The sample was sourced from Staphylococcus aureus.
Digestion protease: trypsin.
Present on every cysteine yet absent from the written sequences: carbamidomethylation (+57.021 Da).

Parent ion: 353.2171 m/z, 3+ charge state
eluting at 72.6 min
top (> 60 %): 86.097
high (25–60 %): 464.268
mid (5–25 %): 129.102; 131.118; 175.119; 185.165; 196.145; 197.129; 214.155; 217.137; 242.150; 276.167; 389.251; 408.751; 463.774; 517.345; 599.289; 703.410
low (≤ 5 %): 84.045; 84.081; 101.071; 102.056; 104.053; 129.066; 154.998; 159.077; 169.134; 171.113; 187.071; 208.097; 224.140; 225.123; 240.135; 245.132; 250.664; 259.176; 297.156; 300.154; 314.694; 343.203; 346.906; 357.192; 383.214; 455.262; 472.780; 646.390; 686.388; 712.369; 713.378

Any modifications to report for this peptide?
None.

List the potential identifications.
IQIGEKLTR (almost certain)

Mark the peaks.
L/I immonium: 86.097
y8-NH3(2+): 464.268
y8-H2O(2+): 463.774
y6: 703.410
y7(2+): 408.751
y3: 389.251
y4: 517.345
a2: 214.155
y2: 276.167
b2: 242.150
y1: 175.119
K-NH3 immonium: 84.081
y8(2+): 472.780
b2-NH3: 225.123
E immonium: 102.056
int GE: 187.071
y4(2+): 259.176
E-H2O immonium: 84.045
y5: 646.390
b2-H2O: 224.140
int IG: 171.113
int GE-CO: 159.077
Q immonium: 101.071
y5-H2O(2+): 314.694
y4-NH3(2+): 250.664
y6-H2O(2+): 343.203
y6-NH3: 686.388
int IGE: 300.154

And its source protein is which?
Cell division protein FtsZ (ftsZ, P0A031), residues 59 to 67 (not unique: other genes encoding it, 1).

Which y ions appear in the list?
y1, y2, y3, y4, y5, y6, y7 and y8.

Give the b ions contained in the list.
b2.